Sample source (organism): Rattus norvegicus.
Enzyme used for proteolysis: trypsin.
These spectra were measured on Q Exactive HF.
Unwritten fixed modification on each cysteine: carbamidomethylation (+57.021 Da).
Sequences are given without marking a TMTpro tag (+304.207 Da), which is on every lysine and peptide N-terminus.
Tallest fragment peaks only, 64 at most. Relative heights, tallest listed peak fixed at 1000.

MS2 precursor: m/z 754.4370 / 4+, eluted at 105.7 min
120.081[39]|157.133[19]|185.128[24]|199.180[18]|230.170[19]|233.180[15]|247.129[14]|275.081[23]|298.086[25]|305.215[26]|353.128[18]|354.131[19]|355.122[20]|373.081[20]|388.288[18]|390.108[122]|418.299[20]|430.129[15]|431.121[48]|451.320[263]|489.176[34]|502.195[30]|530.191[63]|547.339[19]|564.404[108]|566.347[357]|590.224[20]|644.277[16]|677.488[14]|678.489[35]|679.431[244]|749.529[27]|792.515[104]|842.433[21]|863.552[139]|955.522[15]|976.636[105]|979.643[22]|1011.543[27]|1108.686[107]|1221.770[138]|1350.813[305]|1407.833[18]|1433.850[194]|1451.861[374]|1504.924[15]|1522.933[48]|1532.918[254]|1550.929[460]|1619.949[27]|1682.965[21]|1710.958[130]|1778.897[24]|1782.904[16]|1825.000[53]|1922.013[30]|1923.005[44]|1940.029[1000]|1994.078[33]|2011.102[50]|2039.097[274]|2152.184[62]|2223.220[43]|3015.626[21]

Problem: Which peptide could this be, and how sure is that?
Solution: IEKELETVCNDVLALLDK - 0.99

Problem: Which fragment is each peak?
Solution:
int LA-CO 157.13
int LA 185.13
int CN 275.08
intact tag 305.22
int CND 390.11
b1 418.30
y1 451.32
int VCND 489.18
b2 547.34
y2 566.35
y3 679.43
y4 792.52
y5 863.55
y6 976.64
b3 979.64
b12-NH3 2+ 1011.54
b4 1108.69
b5 1221.77
b6 1350.81
b7-H2O 1433.85
b7 1451.86
a8 1522.93
b8-H2O 1532.92
b8 1550.93
a9 1682.97
b9 1710.96
b10 1825.00
b11-H2O 1922.01
b11-NH3 1923.01
b11 1940.03
a12 2011.10
b12 2039.10
b13 2152.18
b14 2223.22

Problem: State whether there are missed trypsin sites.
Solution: 1, C-terminal to K3.